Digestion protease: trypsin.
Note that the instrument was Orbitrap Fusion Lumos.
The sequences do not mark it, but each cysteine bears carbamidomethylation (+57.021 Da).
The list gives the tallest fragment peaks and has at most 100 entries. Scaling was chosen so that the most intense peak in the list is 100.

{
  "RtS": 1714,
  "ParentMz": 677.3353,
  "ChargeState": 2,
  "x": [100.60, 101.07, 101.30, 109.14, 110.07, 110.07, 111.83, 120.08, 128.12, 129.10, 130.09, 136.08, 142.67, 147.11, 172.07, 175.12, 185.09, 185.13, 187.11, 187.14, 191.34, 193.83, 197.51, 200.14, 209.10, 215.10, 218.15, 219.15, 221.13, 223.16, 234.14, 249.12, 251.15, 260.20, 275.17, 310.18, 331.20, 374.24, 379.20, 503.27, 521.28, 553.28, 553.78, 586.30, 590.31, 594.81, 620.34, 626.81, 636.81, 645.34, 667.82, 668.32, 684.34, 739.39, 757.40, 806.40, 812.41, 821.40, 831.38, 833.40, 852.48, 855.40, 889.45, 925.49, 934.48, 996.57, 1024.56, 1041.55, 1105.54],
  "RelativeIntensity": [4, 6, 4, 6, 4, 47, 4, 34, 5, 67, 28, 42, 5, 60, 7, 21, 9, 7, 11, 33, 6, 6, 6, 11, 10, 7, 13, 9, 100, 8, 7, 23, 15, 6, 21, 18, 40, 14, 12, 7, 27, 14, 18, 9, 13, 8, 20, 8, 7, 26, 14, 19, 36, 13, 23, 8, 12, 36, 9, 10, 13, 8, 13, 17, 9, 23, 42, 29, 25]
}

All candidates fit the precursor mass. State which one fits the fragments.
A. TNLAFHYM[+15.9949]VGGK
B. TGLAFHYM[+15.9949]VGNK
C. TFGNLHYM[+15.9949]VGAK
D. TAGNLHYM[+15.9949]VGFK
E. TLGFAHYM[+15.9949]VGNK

TFGNLHYM[+15.9949]VGAK, option C. In terms of matched b and y ions, the counts are 3 for A, 2 for B, 13 for C, 2 for D and 2 for E.

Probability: 99%
Identified fragments: 147.11: y1 | 218.15: y2 | 275.17: y3 | 374.24: y4 | 521.28: y5 | 684.34: y6 | 821.40: y7 | 934.48: y8 | 1105.54: y10 | 553.28: y10^2 | 626.81: y11^2 | 249.12: b2 | 833.40: b7 | 129.10: y1-18 | 130.09: y1-17 | 200.14: y2-18 | 620.34: y6-64 | 757.40: y7-64 | 1041.55: y10-64 | 594.81: y11-64^2 | 221.13: a2 | 645.34: parent-64^2 | 172.07: GN internal | 223.16: LH-28 internal | 251.15: LH internal | 110.07: Imm-H | 120.08: Imm-F | 136.08: Imm-Y | 553.78: y10^2 iso1